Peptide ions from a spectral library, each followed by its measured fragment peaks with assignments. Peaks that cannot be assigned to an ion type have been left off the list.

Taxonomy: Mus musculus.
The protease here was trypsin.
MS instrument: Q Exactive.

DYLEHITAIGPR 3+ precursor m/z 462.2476
110.0717; 4958 Imm-H
136.0760; 5815 Imm-Y
175.1194; 1326 y1
223.1557; 1348 HI-CO internal
249.0991; 1057 EH-H2O internal
251.1028; 10000 a2
251.1500; 1367 HI internal
255.1450; 424 y2-NH3
267.1081; 1198 EH internal
272.1725; 403 y2
279.0976; 616 b2
312.1667; 989 y3-NH3
329.1940; 2932 y3
380.1920; 2203 LEH internal
432.7575; 2646 y8(2+)
442.2785; 1766 y4
513.3162; 1399 y5
553.8159; 558 y10(2+)
554.3203; 622 y10(2+) 13C
614.3600; 3818 y6
727.4466; 1823 y7
Estimated confidence: high, 99%

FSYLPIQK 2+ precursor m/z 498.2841
70.0660; 1814 Imm-P
84.0452; 519 Imm-Q-NH3
84.0814; 585 Imm-K-NH3
86.0972; 2888 Imm-L/I
101.0716; 717 Imm-Q
120.0812; 10000 Imm-F
129.1025; 1013 y1-H2O
130.0864; 329 y1-NH3
136.0760; 4421 Imm-Y
147.1128; 712 y1
183.1501; 684 LP-CO internal
207.1130; 2351 a2
211.1447; 656 LP internal
217.0985; 176 b2-H2O
223.1083; 396 SY-CO internal
235.1083; 854 b2
242.1500; 157 IQ internal
249.1604; 596 YL-CO internal
251.1026; 319 SY internal
257.1612; 936 y2-H2O
258.1449; 1187 y2-NH3
275.1716; 1156 y2
277.1558; 159 YL internal
339.2023; 1251 PIQ internal
364.1890; 115 SYL internal
380.1612; 726 b3-H2O
388.2564; 284 y3
468.2819; 272 y4-NH3
485.3087; 3635 y4
598.3923; 706 y5
761.4556; 377 y6
Estimated confidence: high, 99%

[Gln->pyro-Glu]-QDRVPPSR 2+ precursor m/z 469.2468
70.0660; 10000 Imm-P
72.0816; 2400 Imm-V
84.0452; 1874 a1
101.0715; 1426 Imm-Q
112.0875; 1910 Imm-R-NH3
158.0926; 1179 y1-NH3
175.1193; 5821 y1
185.0926; 367 PS internal
227.0672; 626 b2
228.6322; 1522 y4(2+)
290.1472; 573 b5(2+)
342.1771; 572 y3-NH3
355.1718; 340 a3
356.2167; 2595 y6(2+)
359.2032; 1225 y3
366.1415; 1963 b3-NH3
383.1676; 1686 b3
438.2419; 393 y4-H2O
439.2321; 721 y4-NH3
454.2414; 1040 a4
456.2568; 4872 y4
460.2421; 1286 precursor-H2O(2+)
465.2122; 466 b4-NH3
482.2361; 2967 b4
555.3257; 840 y5
579.2873; 378 b5
735.3796; 625 a7
763.3698; 857 b7
Estimated confidence: high, 99%

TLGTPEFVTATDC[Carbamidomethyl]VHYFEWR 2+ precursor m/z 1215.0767
175.1178; 1702 y1
187.1445; 5771 a2
215.1388; 3276 b2
227.1031; 7607 PE internal
272.1597; 1791 b3
361.1973; 2744 y2
374.1717; 10000 PEF internal
473.2394; 2107 PEFV internal
800.3655; 2808 y5
937.4355; 3259 y6
1311.5460; 2278 y9
1412.5895; 2971 y10
1483.6438; 3389 y11
1584.6792; 9487 y12
1683.7717; 5298 y13
1830.8088; 2661 y14
2056.9248; 2805 y16
Estimated confidence: fairly high, 90%